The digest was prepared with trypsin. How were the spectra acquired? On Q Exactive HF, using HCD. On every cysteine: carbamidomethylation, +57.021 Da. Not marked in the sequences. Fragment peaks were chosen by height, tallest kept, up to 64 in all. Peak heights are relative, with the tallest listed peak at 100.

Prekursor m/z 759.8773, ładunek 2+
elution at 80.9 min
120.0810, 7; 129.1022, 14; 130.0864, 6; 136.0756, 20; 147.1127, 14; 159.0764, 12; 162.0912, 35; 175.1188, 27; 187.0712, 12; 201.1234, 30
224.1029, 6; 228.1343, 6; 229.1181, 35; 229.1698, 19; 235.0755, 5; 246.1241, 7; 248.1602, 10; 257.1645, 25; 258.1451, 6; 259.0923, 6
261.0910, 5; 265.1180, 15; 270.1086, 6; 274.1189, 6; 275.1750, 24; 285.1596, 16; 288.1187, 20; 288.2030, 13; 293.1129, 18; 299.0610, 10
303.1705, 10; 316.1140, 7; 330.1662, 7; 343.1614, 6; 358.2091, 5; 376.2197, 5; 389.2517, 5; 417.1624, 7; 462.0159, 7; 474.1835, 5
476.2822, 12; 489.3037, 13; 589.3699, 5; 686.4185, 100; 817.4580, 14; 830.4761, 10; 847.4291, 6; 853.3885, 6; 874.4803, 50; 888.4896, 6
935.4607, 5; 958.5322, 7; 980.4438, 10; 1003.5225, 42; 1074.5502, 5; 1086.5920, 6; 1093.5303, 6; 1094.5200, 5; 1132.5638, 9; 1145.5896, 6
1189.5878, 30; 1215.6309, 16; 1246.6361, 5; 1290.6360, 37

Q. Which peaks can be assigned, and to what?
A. 175.1188 = y1 +R, 288.2030 = y2 +I, 389.2517 = y3 +T, 476.2822 = y4 +S, 589.3699 = y5 +L, 686.4185 = y6 +P, 817.4580 = y7 +M, 874.4803 = y8 +G, 1003.5225 = y9 +E, 1132.5638 = y10 +E, 1189.5878 = y11 +G, 1290.6360 = y12 +T, 229.1181 = b2 +VQ(deam), 330.1662 = b3 +T, 201.1234 = a2, 159.0764 = internal-TG, 187.0712 = internal-GE, 259.0923 = internal-EE, 270.1086 = internal-Q(deam)TG-H2O, 288.1187 = internal-Q(deam)TG, 316.1140 = internal-GEE, 417.1624 = internal-Q(deam)TGE

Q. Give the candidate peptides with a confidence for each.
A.
- VQ(deam)TGEEGMPLSTIR, probability 98%

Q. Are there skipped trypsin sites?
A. It has none.

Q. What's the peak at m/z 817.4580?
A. The m/z 817.4580 peak is y7, meaning the last 7 residues (MPLSTIR), charge 1+.

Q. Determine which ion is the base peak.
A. The peak at m/z 686.4185 is y6: the last 6 residues (PLSTIR), charge 1+.